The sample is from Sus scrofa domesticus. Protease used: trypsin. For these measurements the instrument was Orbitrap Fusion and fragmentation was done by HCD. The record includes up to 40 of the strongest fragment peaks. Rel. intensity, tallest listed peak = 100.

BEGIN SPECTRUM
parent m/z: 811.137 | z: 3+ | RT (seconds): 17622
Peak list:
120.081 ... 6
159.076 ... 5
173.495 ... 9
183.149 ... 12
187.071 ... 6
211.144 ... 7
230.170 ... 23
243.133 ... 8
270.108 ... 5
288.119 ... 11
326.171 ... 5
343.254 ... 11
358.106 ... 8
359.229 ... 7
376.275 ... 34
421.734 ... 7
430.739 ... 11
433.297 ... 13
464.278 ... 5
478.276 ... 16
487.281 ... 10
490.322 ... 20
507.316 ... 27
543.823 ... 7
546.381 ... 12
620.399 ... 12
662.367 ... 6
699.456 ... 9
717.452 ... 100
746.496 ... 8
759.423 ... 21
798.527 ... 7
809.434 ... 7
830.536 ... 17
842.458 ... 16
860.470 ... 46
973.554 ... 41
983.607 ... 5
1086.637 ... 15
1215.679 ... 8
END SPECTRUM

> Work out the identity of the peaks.
376.275 y1, 507.316 y2, 620.399 y3, 717.452 y4, 359.229 y4^2, 830.536 y5, 343.254 b1, 490.322 b2, 759.423 b5, 860.470 b6, 973.554 b7, 1086.637 b8, 1215.679 b9, 842.458 b6-18, 159.076 int TG, 183.149 int IP-28, 187.071 int GE, 211.144 int IP, 243.133 int LE, 270.108 int PGD, 288.119 int ETG, 120.081 imm. F, 230.170 whole tag

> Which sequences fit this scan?
[TMT6plex]-IFPGDTILETGEVIPLMK[TMT6plex]
Match confidence: 99%

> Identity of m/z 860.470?
The annotation at m/z 860.470 is b6, which stands for the first 6 residues (IFPGDT), charge 1+.

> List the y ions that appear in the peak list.
y1, y2, y3, y4 and y5.

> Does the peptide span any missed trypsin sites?
None present.